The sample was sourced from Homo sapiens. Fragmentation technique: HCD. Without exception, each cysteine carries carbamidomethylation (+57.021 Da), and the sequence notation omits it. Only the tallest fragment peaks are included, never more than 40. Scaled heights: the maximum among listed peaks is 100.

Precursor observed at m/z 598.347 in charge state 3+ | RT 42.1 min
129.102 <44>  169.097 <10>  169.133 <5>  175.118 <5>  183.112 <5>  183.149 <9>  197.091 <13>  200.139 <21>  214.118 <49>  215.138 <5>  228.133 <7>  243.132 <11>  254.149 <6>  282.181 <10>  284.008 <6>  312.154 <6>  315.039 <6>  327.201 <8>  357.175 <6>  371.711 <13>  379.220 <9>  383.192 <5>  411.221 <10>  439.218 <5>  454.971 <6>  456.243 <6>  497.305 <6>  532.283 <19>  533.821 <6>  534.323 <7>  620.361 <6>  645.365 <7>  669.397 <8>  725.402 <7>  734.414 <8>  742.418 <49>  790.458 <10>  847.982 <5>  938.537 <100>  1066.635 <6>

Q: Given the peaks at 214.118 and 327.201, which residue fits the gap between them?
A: With a residue mass of 113.084, leucine or isoleucine (L/I) matches the gap of 113.083.

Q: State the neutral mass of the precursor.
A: First m/z − 1.00728, then × 3: 1792.019 Da.

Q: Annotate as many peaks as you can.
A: y1 at 175.118, y5 at 532.283, y6 at 645.365, y7 at 742.418, y7 2+ at 371.711, y9 at 938.537, y10 at 1066.635, y10 2+ at 533.821, y13 2+ at 669.397, y15 2+ at 790.458, b2 at 214.118, b3 at 327.201, b4 at 456.243, b2-NH3 at 197.091, b4-NH3 at 439.218, int(AK) at 200.139, int(LE-CO) at 215.138, int(NL) at 228.133, int(LE) at 243.132, int(NLE) at 357.175, y10 2+ isotope at 534.323

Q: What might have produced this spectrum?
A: VNLEVTAKPVPLNSGVR, confident, 99%

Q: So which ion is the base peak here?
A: Assignment for m/z 938.537: y9, i.e. the last 9 residues (PVPLNSGVR), charge 1+.

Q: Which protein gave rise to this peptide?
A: N-myc-interactor (NMI, Q13287), residues 131 to 147.